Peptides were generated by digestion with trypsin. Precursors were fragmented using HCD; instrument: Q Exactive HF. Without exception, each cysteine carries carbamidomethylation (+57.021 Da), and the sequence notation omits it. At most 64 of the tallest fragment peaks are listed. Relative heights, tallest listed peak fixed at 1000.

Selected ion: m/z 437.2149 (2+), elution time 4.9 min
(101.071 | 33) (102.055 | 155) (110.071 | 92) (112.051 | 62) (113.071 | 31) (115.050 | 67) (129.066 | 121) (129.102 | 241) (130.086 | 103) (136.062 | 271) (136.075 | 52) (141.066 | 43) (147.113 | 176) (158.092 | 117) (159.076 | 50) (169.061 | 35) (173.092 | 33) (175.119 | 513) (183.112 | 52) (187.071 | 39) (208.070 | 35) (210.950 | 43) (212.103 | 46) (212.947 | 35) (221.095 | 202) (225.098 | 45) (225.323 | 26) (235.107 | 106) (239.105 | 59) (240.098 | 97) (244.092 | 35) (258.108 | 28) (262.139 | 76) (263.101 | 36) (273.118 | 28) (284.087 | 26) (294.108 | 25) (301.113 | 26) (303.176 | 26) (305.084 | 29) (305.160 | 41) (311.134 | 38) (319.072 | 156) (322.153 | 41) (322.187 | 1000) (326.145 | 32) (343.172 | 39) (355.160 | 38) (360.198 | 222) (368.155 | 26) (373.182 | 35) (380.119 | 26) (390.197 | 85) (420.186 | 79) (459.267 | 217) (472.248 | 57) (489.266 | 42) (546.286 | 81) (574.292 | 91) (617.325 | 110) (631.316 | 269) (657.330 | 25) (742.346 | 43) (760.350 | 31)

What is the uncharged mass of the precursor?
Computed: 872.415 Da. Method: (m/z − 1.00728) × 2.

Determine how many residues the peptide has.
A total of 9 residues.

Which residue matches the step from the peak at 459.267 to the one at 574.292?
With a residue mass of 115.027, aspartate (D) matches the gap of 115.025.

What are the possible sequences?
1) GGQGDVGQR (prob. 0.90)

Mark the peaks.
mz,ion
101.071,immonium Q
115.050,b2
158.092,y1-NH3
175.119,y1
225.098,b3-H2O
301.113,internal QGD
303.176,y2
343.172,y3-NH3
360.198,y3
459.267,y4
574.292,y5
631.316,y6
742.346,y7-NH3

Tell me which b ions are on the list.
b2.

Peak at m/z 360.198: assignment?
Identity of m/z 360.198: y3 - the last 3 residues (GQR), charge 1+.